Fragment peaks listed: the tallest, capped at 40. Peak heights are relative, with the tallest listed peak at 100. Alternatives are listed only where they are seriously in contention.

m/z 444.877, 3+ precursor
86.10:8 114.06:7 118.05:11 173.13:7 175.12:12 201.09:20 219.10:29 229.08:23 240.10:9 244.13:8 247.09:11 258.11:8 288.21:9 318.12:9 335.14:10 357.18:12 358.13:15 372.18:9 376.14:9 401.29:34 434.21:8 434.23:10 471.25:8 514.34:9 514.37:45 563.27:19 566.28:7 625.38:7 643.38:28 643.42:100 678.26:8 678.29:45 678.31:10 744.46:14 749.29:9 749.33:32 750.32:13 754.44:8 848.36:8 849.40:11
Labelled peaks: 678.29 [y5], 749.33 [y6], 201.09 [b2], 563.27 [y4], 357.18 [b4], 175.12 [y1], 335.14 [y2], 240.10 [b3-H2O], 318.12 [y2-NH3], 258.11 [b3], 566.28 [b6-H2O], 114.06 [b1]
Interpretation: [Acetyl]-ASGVQVADEVC[Carbamidomethyl]R - 0.99
PTMs: acetylation on the N-terminus and carbamidomethylation on C11 | Theoretical neutral mass: 1331.6140 Da | Backbone bonds with an ion: 9 of 11 | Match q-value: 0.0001 | Source protein: Destrin (DSTN, P60981) | Position in protein: 2-13 | Precursor neutral mass: 1331.609 Da | Order not fixed by the main ion series: Q5-V6, E9-V10

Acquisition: The analysed material came from Homo sapiens. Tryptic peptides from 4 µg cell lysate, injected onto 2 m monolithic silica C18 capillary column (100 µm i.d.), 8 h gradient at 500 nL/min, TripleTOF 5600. Sample conditions: material: induced pluripotent stem cells; strain: 32R1-P32. The proteins underwent trypsin digestion. Spectra were acquired on TripleTOF 5600.